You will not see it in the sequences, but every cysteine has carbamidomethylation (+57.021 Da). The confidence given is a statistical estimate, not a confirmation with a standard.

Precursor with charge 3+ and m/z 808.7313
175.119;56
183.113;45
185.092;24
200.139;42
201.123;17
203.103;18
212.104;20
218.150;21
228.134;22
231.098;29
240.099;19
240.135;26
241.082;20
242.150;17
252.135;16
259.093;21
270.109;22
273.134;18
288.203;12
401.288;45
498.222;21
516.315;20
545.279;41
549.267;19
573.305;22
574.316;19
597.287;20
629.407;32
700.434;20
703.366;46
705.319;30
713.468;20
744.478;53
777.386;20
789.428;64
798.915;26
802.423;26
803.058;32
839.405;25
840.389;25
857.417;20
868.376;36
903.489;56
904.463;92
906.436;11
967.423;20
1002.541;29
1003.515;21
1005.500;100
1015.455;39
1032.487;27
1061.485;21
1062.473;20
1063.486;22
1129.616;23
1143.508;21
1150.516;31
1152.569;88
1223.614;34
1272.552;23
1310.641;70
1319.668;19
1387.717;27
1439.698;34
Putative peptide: QEKEVNEKESAFTDCLDLLR (0.99)
Chemical formula: C102H166N28O38S
Precursor error: +3.4 ppm
Explained intensity: 43%
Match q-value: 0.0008
Stretches of unproven order: Q1-K8
Peak identities:
| m/z | ion |
|---|---|
| 175.119 | y1 |
| 185.092 | b3-NH3++ |
| 240.099 | b2-H2O |
| 241.082 | b2-NH3 |
| 288.203 | y2 |
| 401.288 | y3 |
| 498.222 | b4-NH3 |
| 516.315 | y4 |
| 549.267 | b9-NH3++ |
| 597.287 | b5-NH3 |
| 629.407 | y5 |
| 789.428 | y6 |
| 803.058 | prec-NH3+++ |
| 839.405 | b7-H2O |
| 840.389 | b7-NH3 |
| 904.463 | y7 |
| 1005.500 | y8 |
| 1152.569 | y9 |
| 1223.614 | y10 |
| 1310.641 | y11 |
| 1439.698 | y12 |

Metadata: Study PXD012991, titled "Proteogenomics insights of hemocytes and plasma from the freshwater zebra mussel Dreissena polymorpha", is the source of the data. Sample from Dreissena polymorpha. Proteins run briefly into SDS-PAGE, excised as a single band, trypsin digested; peptides analysed by LC-MS/MS on a Q Exactive HF. Digest: trypsin.